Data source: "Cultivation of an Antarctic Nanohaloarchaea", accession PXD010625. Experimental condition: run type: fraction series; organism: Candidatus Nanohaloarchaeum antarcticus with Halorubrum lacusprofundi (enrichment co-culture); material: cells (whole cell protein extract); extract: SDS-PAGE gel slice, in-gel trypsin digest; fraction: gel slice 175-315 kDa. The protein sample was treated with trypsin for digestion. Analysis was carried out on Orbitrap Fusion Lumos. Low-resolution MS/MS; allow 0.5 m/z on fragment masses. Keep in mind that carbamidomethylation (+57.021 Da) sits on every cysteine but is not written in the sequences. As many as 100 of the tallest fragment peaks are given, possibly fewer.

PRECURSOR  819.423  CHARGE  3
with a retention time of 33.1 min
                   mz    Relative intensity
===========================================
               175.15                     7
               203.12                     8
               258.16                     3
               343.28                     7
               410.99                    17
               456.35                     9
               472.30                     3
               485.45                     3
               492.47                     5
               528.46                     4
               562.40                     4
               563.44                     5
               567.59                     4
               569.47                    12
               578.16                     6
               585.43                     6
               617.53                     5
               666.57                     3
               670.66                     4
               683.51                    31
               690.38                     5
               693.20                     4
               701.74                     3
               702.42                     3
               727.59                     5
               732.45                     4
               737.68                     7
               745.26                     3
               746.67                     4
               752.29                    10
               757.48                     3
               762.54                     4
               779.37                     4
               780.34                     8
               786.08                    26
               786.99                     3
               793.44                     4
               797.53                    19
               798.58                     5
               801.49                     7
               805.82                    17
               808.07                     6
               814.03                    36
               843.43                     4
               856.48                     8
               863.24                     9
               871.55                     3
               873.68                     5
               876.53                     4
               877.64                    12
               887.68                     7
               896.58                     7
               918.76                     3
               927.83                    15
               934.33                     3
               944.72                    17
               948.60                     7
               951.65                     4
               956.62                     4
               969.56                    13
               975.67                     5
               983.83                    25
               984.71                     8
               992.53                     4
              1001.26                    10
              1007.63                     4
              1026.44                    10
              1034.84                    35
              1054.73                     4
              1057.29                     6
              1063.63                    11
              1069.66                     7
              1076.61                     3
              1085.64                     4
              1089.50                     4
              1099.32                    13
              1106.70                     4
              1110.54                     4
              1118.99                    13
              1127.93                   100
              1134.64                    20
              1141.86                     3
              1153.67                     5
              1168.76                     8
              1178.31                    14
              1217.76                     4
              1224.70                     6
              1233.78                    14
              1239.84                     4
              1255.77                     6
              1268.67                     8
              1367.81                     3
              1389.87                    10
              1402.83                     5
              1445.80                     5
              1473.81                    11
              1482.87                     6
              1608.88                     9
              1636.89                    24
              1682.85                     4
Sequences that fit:
* TTGETLEDRLTANAYHNILPAR - firm
Mods: none; Molecular formula: C105H170N32O36; Monoisotopic mass: 2455.2455 Da; Matched intensity: 48%; Cleavages seen: 17 of 21; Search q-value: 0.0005; Measured neutral mass: 2455.247 Da; Order not fixed by the main ion series: T5-L6, R9-T11, P20-A21
Labelled peaks: 1127.93 y20++, 1034.84 y18++, 683.51 y6, 786.08 y21+++, 1636.89 b15, 944.72 b17++, 410.99 y7++, 805.82 y14++, 927.83 y16++, 1178.31 y21++, 1099.32 y19++, 569.47 y5, 1473.81 b14, 1001.26 b18++, 752.29 y20+++, 1608.88 a15, 863.24 y15++, 456.35 y4, 203.12 b2, 1168.76 y10, 887.68 b16++, 343.28 y3, 1402.83 b13, 1054.73 y9, 1239.84 y11, 1217.76 b11, 732.45 b7, 1141.86 b21++, 472.30 b5-H2O